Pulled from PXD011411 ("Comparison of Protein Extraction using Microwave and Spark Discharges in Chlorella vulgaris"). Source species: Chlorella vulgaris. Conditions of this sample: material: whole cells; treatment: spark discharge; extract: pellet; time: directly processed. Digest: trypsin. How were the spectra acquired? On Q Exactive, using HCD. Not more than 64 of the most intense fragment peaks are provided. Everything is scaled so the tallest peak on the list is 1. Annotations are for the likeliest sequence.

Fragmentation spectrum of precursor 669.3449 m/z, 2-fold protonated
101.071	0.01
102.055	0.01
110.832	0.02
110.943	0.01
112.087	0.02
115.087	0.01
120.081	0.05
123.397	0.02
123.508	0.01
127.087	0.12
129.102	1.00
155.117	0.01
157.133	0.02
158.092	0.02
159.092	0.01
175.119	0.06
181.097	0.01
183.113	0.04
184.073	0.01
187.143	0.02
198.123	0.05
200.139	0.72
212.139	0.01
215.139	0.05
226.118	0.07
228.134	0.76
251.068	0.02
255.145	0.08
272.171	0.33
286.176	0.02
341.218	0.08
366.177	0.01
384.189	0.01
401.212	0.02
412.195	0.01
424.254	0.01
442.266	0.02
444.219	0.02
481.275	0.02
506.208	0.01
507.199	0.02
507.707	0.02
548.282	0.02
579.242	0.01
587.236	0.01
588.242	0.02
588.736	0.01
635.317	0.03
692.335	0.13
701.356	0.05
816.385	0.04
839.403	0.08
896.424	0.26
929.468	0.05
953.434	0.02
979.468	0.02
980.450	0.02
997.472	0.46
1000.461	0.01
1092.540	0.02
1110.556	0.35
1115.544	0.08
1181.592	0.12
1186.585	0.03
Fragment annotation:
ion	m/z
y1 +R	175.119
y2 +P	272.171
y3 +E	401.212
y4 +F	548.282
y5 +S	635.317
y6 +G	692.335
y7 +F	839.403
y8 +G	896.424
y9 +T	997.472
y10 +I	1110.556
y11 +A	1181.592
b2 +[+57.0215]-VA	228.134
b3 +I	341.218
b4 +T	442.266
y1-NH3	158.092
y2-NH3	255.145
y3-NH3	384.189
y9-H2O	979.468
y9-NH3	980.450
y10-H2O	1092.540
b4-H2O	424.254
b5-H2O	481.275
a1	129.102
a2	200.139
int. IT-CO	187.143
int. IT	215.139
int. AIT	286.176
Imm-E	102.055
Imm-R-NH3	112.087
Imm-F	120.081
Potential peptides:
1. [+57.0215]-VAITGFGSFEPR	0.80
2. none of these	0.20